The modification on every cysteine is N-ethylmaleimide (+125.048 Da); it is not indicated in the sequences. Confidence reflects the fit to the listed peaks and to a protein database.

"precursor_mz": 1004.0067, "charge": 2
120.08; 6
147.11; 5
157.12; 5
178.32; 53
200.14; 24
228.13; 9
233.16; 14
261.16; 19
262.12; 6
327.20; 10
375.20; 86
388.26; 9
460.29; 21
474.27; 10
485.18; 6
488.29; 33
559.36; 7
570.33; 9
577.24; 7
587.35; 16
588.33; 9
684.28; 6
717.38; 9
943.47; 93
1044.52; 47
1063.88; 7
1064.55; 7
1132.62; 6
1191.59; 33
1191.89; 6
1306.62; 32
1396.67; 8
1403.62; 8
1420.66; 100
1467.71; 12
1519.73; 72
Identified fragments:
147.11  y1+
388.26  y3+
717.38  y6+
943.47  y8+
1044.52  y9+
1191.59  y10+
1306.62  y11+
1420.66  y12+
1519.73  y13+
261.16  b2+
375.20  b3+
488.29  b4+
587.35  b5+
1064.55  b9+
1403.62  y12-NH3+
570.33  b5-NH3+
233.16  a2+
460.29  a4+
559.36  a5+
200.14  internal NI-CO
228.13  internal NI
262.12  internal FN
327.20  internal NIV
474.27  internal FNIV
485.18  internal PEEE
684.28  internal PEEEAQ
120.08  immonium F
Top candidate: LFNIVNDFTPEEEAQIK [99%]
Calculated monoisotopic mass: 2005.9997 Da
Precursor mass error: -0.4 ppm
Share of listed intensity explained: 86%
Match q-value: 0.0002
Observed mass: 2005.999 Da
Order not shown by the fragments: L1-F2, P10-E11, E12-A14, Q15-I16

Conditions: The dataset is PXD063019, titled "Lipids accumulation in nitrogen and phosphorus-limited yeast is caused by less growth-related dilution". The study's record names Yarrowia lipolytica and Rhodotorula toruloides. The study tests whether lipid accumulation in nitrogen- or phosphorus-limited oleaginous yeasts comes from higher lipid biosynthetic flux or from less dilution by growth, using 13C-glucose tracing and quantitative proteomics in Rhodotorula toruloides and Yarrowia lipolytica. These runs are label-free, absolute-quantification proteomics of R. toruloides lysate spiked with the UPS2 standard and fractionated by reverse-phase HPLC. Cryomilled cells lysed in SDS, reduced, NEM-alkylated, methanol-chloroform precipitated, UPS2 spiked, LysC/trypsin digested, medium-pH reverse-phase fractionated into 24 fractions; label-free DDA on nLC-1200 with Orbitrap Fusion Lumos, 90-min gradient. The sample: strain: IFO0880; material: cells; method: label-free data-dependent acquisition, Orbitrap Fusion Lumos. Peptides were produced with trypsin as the protease. Fragmentation method: HCD.